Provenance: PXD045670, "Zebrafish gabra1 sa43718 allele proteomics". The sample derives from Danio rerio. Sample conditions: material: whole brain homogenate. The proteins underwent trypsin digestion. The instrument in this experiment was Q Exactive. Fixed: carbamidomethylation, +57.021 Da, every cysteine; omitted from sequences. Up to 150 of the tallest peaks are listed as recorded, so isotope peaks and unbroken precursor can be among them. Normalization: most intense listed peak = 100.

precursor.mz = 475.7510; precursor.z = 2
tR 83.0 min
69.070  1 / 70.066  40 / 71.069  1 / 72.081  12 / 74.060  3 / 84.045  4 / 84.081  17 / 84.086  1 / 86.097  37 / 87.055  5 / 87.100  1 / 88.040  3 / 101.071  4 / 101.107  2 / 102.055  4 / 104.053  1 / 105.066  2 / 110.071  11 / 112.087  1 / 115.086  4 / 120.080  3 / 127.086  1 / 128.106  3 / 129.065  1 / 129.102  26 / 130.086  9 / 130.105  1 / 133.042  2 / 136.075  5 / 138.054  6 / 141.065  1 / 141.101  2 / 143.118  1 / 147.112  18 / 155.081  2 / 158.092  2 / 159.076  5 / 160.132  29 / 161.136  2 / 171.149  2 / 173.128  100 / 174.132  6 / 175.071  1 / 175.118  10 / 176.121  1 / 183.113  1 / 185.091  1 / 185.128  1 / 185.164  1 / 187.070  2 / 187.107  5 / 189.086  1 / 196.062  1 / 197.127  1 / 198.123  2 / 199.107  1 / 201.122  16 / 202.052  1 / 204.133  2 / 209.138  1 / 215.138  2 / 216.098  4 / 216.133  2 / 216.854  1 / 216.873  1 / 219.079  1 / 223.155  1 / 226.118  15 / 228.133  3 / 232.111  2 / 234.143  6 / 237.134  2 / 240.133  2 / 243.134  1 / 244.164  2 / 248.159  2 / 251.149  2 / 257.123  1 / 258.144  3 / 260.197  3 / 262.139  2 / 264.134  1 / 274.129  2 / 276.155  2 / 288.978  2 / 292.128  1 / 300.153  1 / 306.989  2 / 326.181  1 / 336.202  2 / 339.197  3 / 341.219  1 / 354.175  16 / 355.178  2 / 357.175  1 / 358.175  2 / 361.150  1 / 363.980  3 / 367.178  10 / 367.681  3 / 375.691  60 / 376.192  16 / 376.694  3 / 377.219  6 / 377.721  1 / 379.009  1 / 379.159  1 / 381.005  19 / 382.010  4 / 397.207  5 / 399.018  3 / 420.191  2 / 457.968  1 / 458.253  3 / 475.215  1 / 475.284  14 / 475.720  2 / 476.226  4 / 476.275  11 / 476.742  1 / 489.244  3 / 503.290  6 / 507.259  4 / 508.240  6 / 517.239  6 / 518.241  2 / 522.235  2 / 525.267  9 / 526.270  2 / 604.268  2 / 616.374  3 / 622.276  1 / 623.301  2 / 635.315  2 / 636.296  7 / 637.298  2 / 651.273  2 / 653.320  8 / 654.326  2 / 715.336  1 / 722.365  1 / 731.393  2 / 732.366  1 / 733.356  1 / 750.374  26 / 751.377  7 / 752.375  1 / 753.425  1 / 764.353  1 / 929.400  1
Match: SIPQQYSK
Confidence in the match: firm, 99%
Mods: none
Calculated mass: 949.4869 Da
Intensity explained: 64%
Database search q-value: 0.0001
Protein match: Sodium/potassium-transporting ATPase subunit beta (atp1b3b, Q9DGI4)
Position in protein: 94-101
Species: Danio rerio
Observed mass: 949.487 Da
What each peak is:
m/z 147.11: y1
m/z 234.14: y2
m/z 397.21: y3
m/z 525.27: y4
m/z 653.32: y5
m/z 750.37: y6
m/z 375.69: y6(2+)
m/z 201.12: b2
m/z 129.10: y1-H2O
m/z 130.09: y1-NH3
m/z 216.13: y2-H2O
m/z 507.26: y4-H2O
m/z 508.24: y4-NH3
m/z 635.32: y5-H2O
m/z 636.30: y5-NH3
m/z 732.37: y6-H2O
m/z 367.18: y6-NH3(2+)
m/z 183.11: b2-H2O
m/z 173.13: a2
m/z 198.12: int PQ-CO
m/z 226.12: int PQ
m/z 257.12: int QQ
m/z 264.13: int QY-CO
m/z 292.13: int QY
m/z 354.18: int PQQ
m/z 361.15: int QYS-H2O
m/z 379.16: int QYS
m/z 517.24: int PQQY
m/z 604.27: int PQQYS
m/z 70.07: P immonium
m/z 84.05: Q-NH3 immonium
m/z 84.08: K-NH3 immonium
m/z 86.10: L/I immonium
m/z 101.07: Q immonium
m/z 101.11: K immonium
m/z 136.08: Y immonium
m/z 71.07: P immonium+i
m/z 87.10: L/I immonium+i
m/z 130.11: y1-H2O+i
m/z 174.13: a2+i
m/z 355.18: int PQQ+i
m/z 367.68: y6-NH3(2+)+i
m/z 376.19: y6(2+)+i
m/z 376.69: y6(2+)+2i
m/z 518.24: int PQQY+i
m/z 526.27: y4+i
m/z 637.30: y5-NH3+i
m/z 654.33: y5+i
m/z 751.38: y6+i
m/z 752.38: y6+2i